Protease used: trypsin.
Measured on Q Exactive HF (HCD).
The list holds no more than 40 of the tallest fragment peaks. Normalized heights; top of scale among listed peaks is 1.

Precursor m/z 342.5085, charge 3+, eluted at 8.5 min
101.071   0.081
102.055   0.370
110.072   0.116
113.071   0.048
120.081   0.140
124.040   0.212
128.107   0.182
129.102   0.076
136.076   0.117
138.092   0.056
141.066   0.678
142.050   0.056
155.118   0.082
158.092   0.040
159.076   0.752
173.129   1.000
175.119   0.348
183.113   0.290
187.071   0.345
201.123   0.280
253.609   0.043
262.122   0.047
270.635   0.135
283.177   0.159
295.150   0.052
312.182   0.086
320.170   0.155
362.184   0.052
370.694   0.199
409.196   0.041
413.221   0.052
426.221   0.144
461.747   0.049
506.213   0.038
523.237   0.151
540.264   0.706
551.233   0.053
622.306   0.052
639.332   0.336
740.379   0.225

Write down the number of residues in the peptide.
Residues: 9.

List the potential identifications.
GEVTVNNHR (near certain)

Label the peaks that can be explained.
175.119 is y1+; 426.221 is y3+; 540.264 is y4+; 270.635 is y4++; 639.332 is y5+; 320.170 is y5++; 740.379 is y6+; 370.694 is y6++; 187.071 is b2+; 158.092 is y1-NH3+; 295.150 is y2-NH3+; 409.196 is y3-NH3+; 523.237 is y4-NH3+; 262.122 is y4-NH3++; 622.306 is y5-NH3+; 362.184 is y6-NH3++; 159.076 is a2+; 173.129 is internal-VT-CO; 183.113 is internal-VT-H2O; 201.123 is internal-VT; 102.055 is immonium E; 110.072 is immonium H